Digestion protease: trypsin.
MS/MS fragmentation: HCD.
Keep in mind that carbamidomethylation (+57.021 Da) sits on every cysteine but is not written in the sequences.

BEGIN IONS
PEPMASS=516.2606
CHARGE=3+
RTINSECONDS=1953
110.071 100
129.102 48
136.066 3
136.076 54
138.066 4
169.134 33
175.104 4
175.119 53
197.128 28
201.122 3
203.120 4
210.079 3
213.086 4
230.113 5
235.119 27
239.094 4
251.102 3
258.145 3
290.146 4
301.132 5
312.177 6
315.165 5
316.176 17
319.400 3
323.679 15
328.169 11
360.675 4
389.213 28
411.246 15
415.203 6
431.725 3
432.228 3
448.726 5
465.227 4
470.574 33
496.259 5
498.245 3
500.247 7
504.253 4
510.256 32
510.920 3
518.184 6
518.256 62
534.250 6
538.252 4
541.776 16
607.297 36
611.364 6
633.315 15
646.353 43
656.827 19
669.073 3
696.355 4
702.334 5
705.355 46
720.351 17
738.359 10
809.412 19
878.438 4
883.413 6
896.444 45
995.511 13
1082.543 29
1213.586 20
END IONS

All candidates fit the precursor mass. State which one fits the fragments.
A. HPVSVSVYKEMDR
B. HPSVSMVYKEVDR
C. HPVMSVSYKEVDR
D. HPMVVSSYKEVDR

It's C: HPVMSVSYKEVDR. b and y ions matched in the spectrum: 7 for A, 11 for B, 19 for C and 16 for D.

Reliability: 99%
Fragment annotation: 110.071 [Imm-H], 518.256 [y4], 136.076 [Imm-Y], 175.119 [y1], 705.355 [y12²⁺], 896.444 [y7], 646.353 [y5], 607.297 [y10²⁺], 169.134 [int(PV-CO)], 470.574 [y12³⁺], 510.256 [p-H2O³⁺], 1082.543 [y9], 389.213 [y3], 197.128 [int(PV)], 235.119 [b2], 1213.586 [y10], 656.827 [y11²⁺], 809.412 [y6], 720.351 [b7-H2O], 316.176 [b3-H2O], 541.776 [y9²⁺], 323.679 [y5²⁺], 633.315 [b6-H2O], 995.511 [y8], 328.169 [int(PVM)], 738.359 [b7], 500.247 [y4-H2O], 883.413 [b8-H2O], 534.250 [b5-H2O], 415.203 [int(PVMS)], 448.726 [y7²⁺], 315.165 [y5-NH3²⁺], 465.227 [b4], 878.438 [y7-H2O], 360.675 [b7-H2O²⁺], 696.355 [y12-H2O²⁺], 290.146 [y2], 251.102 [int(SY)], 258.145 [int(KE)]